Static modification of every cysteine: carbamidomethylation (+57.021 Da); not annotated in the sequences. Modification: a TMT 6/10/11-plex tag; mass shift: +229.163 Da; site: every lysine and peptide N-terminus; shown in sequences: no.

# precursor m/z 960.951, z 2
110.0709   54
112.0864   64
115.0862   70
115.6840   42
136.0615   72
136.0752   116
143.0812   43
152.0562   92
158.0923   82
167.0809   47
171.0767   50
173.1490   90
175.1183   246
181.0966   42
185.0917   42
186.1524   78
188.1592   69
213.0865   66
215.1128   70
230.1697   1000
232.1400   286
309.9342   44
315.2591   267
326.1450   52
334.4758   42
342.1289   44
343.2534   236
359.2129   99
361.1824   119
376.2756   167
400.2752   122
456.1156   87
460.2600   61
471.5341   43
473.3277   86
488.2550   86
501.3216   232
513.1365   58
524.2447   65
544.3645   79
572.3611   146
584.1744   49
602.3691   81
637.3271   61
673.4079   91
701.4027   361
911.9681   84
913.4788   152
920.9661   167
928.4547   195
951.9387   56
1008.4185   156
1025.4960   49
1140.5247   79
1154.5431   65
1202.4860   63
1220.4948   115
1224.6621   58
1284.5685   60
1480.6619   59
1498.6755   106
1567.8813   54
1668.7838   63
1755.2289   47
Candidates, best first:
#1 IGTAEPDY[Phospho]GALYEGR (confidence 99%)
Modifications: phosphorylation on Y8
Cleavages seen: 11 of 14
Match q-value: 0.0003
Protein: 1-phosphatidylinositol 4,5-bisphosphate phosphodiesterase gamma-1 (PLCG1, P19174)
Position in protein: 764-778
Taxon: Homo sapiens
Observed mass: 1919.887 Da
Residues whose order the peaks leave open: P6-D7, Y8-A10
Assigned peaks:
110.0709   54 [?]
112.0864   64 [imm R-NH3]
115.0862   70 [?]
115.6840   42 [?]
136.0615   72 [?]
136.0752   116 [imm Y]
143.0812   43 [?]
152.0562   92 [?]
158.0923   82 [y1-NH3]
167.0809   47 [?]
171.0767   50 [?]
173.1490   90 [?]
175.1183   246 [y1]
181.0966   42 [?]
185.0917   42 [int. PD-CO]
186.1524   78 [?]
188.1592   69 [?]
213.0865   66 [int. PD]
215.1128   70 [y2-NH3]
230.1697   1000 [tag ion]
232.1400   286 [y2]
309.9342   44 [?]
315.2591   267 [a1]
326.1450   52 [?]
334.4758   42 [?]
342.1289   44 [int. EPD]
343.2534   236 [b1]
359.2129   99 [?]
361.1824   119 [y3]
376.2756   167 [?]
400.2752   122 [b2]
456.1156   87 [int. PDY[Phospho]]
460.2600   61 [?]
471.5341   43 [?]
473.3277   86 [a3]
488.2550   86 [?]
501.3216   232 [b3]
513.1365   58 [int. PDY[Phospho]G]
524.2447   65 [y4]
544.3645   79 [a4]
572.3611   146 [b4]
584.1744   49 [int. PDY[Phospho]GA]
602.3691   81 [?]
637.3271   61 [y5]
673.4079   91 [a5]
701.4027   361 [b5]
911.9681   84 [precursor-H3PO4^2]
913.4788   152 [b7]
920.9661   167 [?]
928.4547   195 [?]
951.9387   56 [precursor-H2O^2]
1008.4185   156 [y8]
1025.4960   49 [?]
1140.5247   79 [?]
1154.5431   65 [?]
1202.4860   63 [y10-H2O]
1220.4948   115 [y10]
1224.6621   58 [?]
1284.5685   60 [b10]
1480.6619   59 [?]
1498.6755   106 [?]
1567.8813   54 [?]
1668.7838   63 [?]
1755.2289   47 [?]

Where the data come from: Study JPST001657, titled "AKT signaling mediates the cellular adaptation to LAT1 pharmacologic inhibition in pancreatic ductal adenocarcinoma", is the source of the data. Sample: Homo sapiens. Enzyme used for proteolysis: trypsin. Instrument used: Q Exactive.